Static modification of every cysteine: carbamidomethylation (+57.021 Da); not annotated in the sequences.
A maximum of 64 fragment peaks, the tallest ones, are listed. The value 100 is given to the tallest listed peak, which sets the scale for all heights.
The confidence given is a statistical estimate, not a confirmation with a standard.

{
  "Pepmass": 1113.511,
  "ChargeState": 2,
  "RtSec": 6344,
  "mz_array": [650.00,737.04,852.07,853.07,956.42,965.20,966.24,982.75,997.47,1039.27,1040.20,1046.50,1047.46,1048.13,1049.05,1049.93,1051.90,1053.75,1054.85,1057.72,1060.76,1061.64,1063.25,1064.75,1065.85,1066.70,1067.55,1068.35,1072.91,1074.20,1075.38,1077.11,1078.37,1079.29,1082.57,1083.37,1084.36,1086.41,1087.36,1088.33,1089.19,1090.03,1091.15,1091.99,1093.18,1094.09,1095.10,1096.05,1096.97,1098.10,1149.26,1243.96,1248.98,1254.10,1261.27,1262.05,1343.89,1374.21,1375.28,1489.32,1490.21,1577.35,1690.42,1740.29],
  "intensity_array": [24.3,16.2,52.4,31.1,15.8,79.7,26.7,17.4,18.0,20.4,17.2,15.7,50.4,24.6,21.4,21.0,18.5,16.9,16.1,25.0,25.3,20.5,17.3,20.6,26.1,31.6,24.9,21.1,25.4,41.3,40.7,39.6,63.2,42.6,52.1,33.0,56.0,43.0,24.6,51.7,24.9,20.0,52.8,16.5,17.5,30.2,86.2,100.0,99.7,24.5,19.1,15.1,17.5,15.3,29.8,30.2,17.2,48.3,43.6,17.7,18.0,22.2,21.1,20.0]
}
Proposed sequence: NQEDYSDPQALSDLLGSLFN [low]
Precursor neutral mass: 2225.007 Da
Assigned peaks: 650.00 (b5), 737.04 (b6), 852.07 (b7), 853.07 (b7 iso1), 965.20 (y9), 966.24 (y9 iso1), 1077.11 (b9), 1078.37 (y10), 1079.29 (y10 iso1), 1149.26 (y11), 1261.27 (b11)

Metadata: Protease for the digest: trypsin. Note that fragmentation was by CID. Low-resolution MS/MS; allow 0.5 m/z on fragment masses.